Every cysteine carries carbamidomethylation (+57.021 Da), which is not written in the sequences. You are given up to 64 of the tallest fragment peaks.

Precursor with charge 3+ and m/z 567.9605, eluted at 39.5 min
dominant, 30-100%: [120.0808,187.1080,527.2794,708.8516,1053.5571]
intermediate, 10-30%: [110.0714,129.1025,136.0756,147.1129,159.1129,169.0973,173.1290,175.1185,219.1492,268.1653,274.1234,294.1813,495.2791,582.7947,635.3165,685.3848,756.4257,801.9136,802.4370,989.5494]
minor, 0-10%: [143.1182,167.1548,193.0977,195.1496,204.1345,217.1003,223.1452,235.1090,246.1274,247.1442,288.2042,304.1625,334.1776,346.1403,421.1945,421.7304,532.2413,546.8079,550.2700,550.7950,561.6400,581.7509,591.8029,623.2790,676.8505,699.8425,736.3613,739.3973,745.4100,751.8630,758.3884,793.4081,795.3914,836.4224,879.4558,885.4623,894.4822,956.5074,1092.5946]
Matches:
1. VSVFSEPAEAHM(ox)LLR, high
Calculated mass: 1700.8556 Da
Error: +2.4 ppm
Explained intensity: 65%
Termini: one end was not made by the enzyme
Order taken from the database: H11-L13
Ions assigned: 110.0714 [imm H] | 120.0808 [imm F] | 159.1129 [a2] | 169.0973 [b2-H2O] | 175.1185 [y1] | 187.1080 [b2] | 217.1003 [FS-H2O internal] | 219.1492 [VF-CO internal] | 235.1090 [FS internal] | 247.1442 [VF internal] | 268.1653 [b3-H2O] | 288.2042 [y2] | 334.1776 [SVF internal] | 495.2791 [y9-CH4SO²⁺] | 527.2794 [y9²⁺] | 582.7947 [y10-H2O²⁺] | 591.8029 [y10²⁺] | 635.3165 [y11²⁺] | 676.8505 [y12-CH4SO²⁺] | 685.3848 [y5] | 699.8425 [y12-H2O²⁺] | 708.8516 [y12²⁺] | 739.3973 [y6-NH3] | 756.4257 [y6] | 758.3884 [y13²⁺] | 801.9136 [y14²⁺] | 885.4623 [y7] | 956.5074 [y8] | 1053.5571 [y9]

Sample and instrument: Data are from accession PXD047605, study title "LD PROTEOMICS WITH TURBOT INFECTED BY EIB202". In terms of species, the sample is from Scophthalmus maximus. Conditions of this sample: material: liver lipid droplets; time: 48 hours post-injection; treatment: PBS injection (control). Protease: trypsin. Fragmentation was carried out by HCD, with Q Exactive HF as the instrument.